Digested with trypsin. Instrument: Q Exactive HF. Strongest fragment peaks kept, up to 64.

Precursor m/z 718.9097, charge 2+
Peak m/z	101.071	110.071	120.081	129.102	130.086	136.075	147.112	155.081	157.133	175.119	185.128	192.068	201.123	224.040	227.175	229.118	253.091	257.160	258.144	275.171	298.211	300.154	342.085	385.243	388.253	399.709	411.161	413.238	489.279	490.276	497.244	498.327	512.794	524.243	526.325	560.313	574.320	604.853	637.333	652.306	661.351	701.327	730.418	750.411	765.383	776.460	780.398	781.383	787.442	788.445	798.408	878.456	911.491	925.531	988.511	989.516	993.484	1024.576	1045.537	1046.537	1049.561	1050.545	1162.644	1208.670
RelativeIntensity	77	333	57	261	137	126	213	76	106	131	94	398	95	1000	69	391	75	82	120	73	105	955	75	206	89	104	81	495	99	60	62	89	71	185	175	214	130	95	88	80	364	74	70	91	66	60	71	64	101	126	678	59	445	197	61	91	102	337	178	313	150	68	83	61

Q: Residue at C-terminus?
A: Lysine [K].

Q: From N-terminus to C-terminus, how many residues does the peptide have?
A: 13 residues in total.

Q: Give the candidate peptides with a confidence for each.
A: LDALLIHSGELQK [confident]

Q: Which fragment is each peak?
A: 147.112 [y1] | 275.171 [y2] | 388.253 [y3] | 574.320 [y5] | 661.351 [y6] | 798.408 [y7] | 399.709 [y7^2] | 911.491 [y8] | 1024.576 [y9] | 512.794 [y9^2] | 604.853 [y11^2] | 229.118 [b2] | 300.154 [b3] | 413.238 [b4] | 526.325 [b5] | 776.460 [b7] | 1049.561 [b10] | 1162.644 [b11] | 129.102 [y1-18] | 130.086 [y1-17] | 257.160 [y2-18] | 258.144 [y2-17] | 780.398 [y7-18] | 781.383 [y7-17] | 201.123 [a2] | 385.243 [a4] | 498.327 [a5] | 157.133 [internal-AL-28] | 185.128 [internal-AL] | 227.175 [internal-LL] | 298.211 [internal-ALL] | 411.161 [internal-HSGE] | 101.071 [imm Q] | 110.071 [imm H]
Looks chimeric with: TKHYDYLAIGGGSGGIASINR (3+), giving 175.119 [y1] | 489.279 [y4] | 560.313 [y5] | 730.418 [y7] | 787.442 [y8] | 988.511 [y11] | 1045.537 [y12]